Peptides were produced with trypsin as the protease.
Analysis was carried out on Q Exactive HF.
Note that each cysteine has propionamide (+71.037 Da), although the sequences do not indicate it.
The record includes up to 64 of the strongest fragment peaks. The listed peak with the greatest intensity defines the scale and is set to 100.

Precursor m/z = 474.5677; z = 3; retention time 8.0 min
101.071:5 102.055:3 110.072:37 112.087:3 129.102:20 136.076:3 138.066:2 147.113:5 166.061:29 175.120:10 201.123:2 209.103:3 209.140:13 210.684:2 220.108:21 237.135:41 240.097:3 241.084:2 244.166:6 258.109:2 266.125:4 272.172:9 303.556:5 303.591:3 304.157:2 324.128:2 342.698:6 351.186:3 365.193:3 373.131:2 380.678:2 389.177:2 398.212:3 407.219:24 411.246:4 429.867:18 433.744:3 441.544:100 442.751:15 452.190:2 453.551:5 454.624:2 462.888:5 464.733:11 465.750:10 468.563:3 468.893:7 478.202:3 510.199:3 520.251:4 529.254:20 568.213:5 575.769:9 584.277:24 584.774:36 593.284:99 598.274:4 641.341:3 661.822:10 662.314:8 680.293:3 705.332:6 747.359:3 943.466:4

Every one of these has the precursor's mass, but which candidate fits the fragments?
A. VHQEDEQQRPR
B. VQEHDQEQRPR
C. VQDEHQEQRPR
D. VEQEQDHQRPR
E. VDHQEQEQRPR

Chosen: A (VHQEDEQQRPR). Matches (b and y ions) = 10 for A, 6 for B, 5 for C, 4 for D and 5 for E.

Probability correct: 0.99
Peak labels: y1 = 175.120, y2 = 272.172, y5++ = 342.698, y6++ = 407.219, y7++ = 464.733, y8++ = 529.254, y9++ = 593.284, y10+++ = 441.544, b2 = 237.135, b3 = 365.193, b9++ = 575.769, y3-NH3 = 411.246, y6-H2O++ = 398.212, y8-H2O++ = 520.251, y9-H2O++ = 584.277, y9-NH3++ = 584.774, a2 = 209.140, p-H2O+++ = 468.563, p-NH3+++ = 468.893, QE-H2O internal = 240.097, QE internal = 258.109, HQ internal = 266.125, imm. Q = 101.071, imm. E = 102.055, imm. H = 110.072, imm. R-NH3 = 112.087